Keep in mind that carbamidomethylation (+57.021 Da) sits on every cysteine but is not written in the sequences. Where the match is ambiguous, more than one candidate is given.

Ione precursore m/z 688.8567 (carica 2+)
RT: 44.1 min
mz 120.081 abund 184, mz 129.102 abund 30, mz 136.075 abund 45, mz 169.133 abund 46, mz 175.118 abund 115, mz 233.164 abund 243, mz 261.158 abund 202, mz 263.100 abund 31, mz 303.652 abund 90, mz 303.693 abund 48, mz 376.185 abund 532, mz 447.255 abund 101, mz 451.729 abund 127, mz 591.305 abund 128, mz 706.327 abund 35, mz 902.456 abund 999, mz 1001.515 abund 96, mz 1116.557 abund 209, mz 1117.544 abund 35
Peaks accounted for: 175.118 y1, 591.305 y5, 706.327 y6, 902.456 y8, 451.729 y8(2+), 1001.515 y9, 1116.557 y10, 261.158 b2, 376.185 b3, 233.164 a2, 263.100 internal FD, 120.081 imm F
Best candidate: IFDVPVDTLSDR
Certainty: confident
Modifications: none
Monoisotopic mass: 1375.6983 Da
Explained intensity: 88%
Cleavages seen: 6 of 11
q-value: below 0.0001
Residues the ladder does not order: I1-F2, P5-V6, T8-D11

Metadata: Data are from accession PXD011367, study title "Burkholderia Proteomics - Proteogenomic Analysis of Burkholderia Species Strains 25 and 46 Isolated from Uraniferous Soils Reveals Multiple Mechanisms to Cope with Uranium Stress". Species sampled: Burkholderia sp. H5.7(2011). Recorded for this sample: strain: SRS-46; genome: SAMN08567954; material: cells; treatment: untreated (no uranium); dose: 0 µM uranium; time: 1 day; medium: 4 M medium with 0.04% yeast extract. The peptides come from proteins digested with trypsin. MS used: Q Exactive.